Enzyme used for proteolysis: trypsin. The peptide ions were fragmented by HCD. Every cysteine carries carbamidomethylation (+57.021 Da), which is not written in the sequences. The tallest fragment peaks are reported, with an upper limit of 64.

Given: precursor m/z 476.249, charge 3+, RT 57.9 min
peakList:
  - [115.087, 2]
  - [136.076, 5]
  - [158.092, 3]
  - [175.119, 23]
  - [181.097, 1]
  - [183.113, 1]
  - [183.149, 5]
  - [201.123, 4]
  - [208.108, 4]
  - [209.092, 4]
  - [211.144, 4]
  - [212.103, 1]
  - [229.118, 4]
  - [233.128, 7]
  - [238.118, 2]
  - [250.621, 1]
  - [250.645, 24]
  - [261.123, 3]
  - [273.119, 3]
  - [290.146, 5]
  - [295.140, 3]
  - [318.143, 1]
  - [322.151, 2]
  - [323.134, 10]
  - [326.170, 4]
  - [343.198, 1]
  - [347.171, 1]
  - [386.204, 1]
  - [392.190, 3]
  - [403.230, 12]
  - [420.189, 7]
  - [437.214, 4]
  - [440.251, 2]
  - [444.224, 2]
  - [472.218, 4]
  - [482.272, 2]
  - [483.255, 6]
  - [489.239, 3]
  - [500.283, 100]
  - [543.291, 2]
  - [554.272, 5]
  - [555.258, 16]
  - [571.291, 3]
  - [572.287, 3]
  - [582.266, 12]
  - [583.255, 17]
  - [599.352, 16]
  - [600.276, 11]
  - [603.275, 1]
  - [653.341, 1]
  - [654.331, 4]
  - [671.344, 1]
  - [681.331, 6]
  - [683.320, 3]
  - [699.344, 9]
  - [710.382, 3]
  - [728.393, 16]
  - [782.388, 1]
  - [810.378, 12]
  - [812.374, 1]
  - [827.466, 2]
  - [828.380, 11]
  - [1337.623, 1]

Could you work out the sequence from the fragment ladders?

The precursor, m/z 476.249 with charge state 3+, has neutral mass 1425.725 Da.

Stepping through the y ions from the C-terminus, beginning from water plus a proton (19.018):
y1 175.119: +156.101 = R
y2 290.146: +115.027 = D
y3 403.230: +113.084 = L/I
y4 500.283: +97.053 = P
y5 599.352: +99.069 = V
y6 728.393: +129.041 = E
y7 827.466: +99.073 = V
How far from the last y ion to MH+? 599.27 = residues left unassigned

b ions read from the N-terminal end; the starting point is a proton (1.007):
b? 437.214: +436.207 = residues left unassigned
b? 600.276: +163.062 = Y
b? 699.344: +99.068 = V

The steps fix {436.207}YVEVPLDR, where a mass stands for residues that they leave open. L stands for leucine or isoleucine, which have the same mass.

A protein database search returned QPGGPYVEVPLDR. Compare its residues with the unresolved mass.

QPGGP accounts for the 436.207 gap (calc. 436.207).
Whole peptide: calculated 1425.725 Da, measured 1425.725.

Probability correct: 99%
Fragment assignments: {"136.076": "imm(Y)", "158.092": "y1-NH3", "175.119": "y1", "183.149": "internal-PL-CO", "201.123": "internal-VE-CO", "208.108": "b2-H2O", "209.092": "b2-NH3", "211.144": "internal-PL", "212.103": "internal-PGG", "229.118": "internal-VE", "233.128": "internal-PY-CO", "250.645": "y4 2+", "261.123": "internal-PY", "273.119": "y2-NH3", "290.146": "y2", "318.143": "internal-GPY", "322.151": "b4-H2O", "323.134": "b4-NH3", "326.170": "internal-EVP", "386.204": "y3-NH3", "403.230": "y3", "420.189": "b5-NH3", "437.214": "b5", "472.218": "internal-PGGPY", "482.272": "y4-H2O", "483.255": "y4-NH3", "500.283": "y4", "571.291": "internal-PGGPYV", "572.287": "a6", "582.266": "b6-H2O", "583.255": "b6-NH3", "599.352": "y5", "600.276": "b6", "681.331": "b7-H2O", "699.344": "b7", "710.382": "y6-H2O", "728.393": "y6", "810.378": "b8-H2O", "827.466": "y7"}